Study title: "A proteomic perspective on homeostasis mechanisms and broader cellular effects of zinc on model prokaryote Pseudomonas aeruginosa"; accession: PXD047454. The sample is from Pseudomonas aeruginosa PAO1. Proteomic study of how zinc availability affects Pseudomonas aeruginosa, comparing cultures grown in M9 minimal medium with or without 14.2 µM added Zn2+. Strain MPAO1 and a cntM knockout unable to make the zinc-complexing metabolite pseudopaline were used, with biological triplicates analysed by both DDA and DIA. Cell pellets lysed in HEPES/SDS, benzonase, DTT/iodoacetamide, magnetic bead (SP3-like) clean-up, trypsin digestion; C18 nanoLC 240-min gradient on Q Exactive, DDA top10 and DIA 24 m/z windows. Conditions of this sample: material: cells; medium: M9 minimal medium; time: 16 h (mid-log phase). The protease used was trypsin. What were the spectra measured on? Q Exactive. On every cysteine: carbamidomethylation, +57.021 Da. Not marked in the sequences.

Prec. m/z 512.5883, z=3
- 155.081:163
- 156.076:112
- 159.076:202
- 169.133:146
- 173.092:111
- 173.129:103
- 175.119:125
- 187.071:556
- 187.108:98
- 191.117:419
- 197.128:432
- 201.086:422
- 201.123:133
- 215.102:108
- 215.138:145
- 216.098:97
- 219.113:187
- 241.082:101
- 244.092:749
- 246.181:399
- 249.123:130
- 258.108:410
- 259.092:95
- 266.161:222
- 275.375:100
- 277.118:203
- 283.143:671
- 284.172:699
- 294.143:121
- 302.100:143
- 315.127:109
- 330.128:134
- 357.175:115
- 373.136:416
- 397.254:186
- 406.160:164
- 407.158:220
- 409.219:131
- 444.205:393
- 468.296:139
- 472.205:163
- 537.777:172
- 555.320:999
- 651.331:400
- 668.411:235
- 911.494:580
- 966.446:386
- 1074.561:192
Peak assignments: 284.172 (y2); 397.254 (y3); 468.296 (y4); 555.320 (y5); 668.411 (y6); 911.494 (y8); 1074.561 (y9); 537.777 (y9++); 244.092 (b3); 315.127 (b4); 266.161 (y2-H2O); 216.098 (a3); 258.108 (internal GEA); 357.175 (internal DQI); 407.158 (internal YDQ); 409.219 (internal SALH); 444.205 (internal DQIS)
Candidate sequences:
#1 GGEAFYDQISALHK 0.99
Precursor mass error: +1.0 ppm
Share of listed intensity explained: 44%
Backbone bonds with an ion: 9 of 13
Protein match: Replication-associated recombination protein A (PA2613, Q9I0M5)
Location: 244-257
Taxon: Pseudomonas aeruginosa
Neutral mass: 1534.743 Da
Residues whose order the peaks leave open: G1-E3, D7-Q8, H13-K14